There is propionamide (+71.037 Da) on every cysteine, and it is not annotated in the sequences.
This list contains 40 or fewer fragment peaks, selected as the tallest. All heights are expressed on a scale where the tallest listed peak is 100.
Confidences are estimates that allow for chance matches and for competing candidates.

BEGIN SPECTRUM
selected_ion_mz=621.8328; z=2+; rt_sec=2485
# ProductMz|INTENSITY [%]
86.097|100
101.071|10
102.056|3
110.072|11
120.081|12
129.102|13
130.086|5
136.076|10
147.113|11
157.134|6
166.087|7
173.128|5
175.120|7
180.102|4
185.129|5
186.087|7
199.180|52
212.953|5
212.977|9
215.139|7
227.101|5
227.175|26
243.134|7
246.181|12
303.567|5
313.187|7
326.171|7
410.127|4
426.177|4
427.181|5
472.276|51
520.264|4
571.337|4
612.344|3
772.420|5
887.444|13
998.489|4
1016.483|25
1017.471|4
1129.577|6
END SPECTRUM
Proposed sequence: ILEDNSVPQ[Deamidated]VK
Certainty: almost certain
PTMs: deamidation on Q9 | Precursor error: +0.6 ppm | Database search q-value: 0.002 | Protein: Pyruvate dehydrogenase E1 component subunit beta, mitochondrial (PDHB, P11966) | Position in protein: 337-347 | Precursor neutral mass: 1241.651 Da
Ions assigned: 86.097 -> L/I immonium; 102.056 -> E immonium; 129.102 -> y1-H2O+; 130.086 -> y1-NH3+; 147.113 -> y1+; 199.180 -> a2+; 215.139 -> int. LE-CO; 227.101 -> int. PQ[Deamidated]; 227.175 -> b2+; 243.134 -> int. LE; 246.181 -> y2+; 326.171 -> int. VPQ[Deamidated]; 472.276 -> y4+; 571.337 -> y5+; 772.420 -> y7+; 887.444 -> y8+; 998.489 -> y9-H2O+; 1016.483 -> y9+; 1129.577 -> y10+

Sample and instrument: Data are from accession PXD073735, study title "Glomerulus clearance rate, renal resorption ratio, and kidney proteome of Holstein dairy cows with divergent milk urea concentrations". The sample under study is from Bos taurus. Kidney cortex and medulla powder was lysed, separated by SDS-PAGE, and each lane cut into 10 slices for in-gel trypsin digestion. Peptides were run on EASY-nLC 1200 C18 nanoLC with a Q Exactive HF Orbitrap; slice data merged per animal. Recorded for this sample: strain: German Holstein; material: kidney cortex and medulla; medium: total mixed ration, 15% crude protein. Proteins were proteolysed with trypsin. Instrument: Q Exactive HF.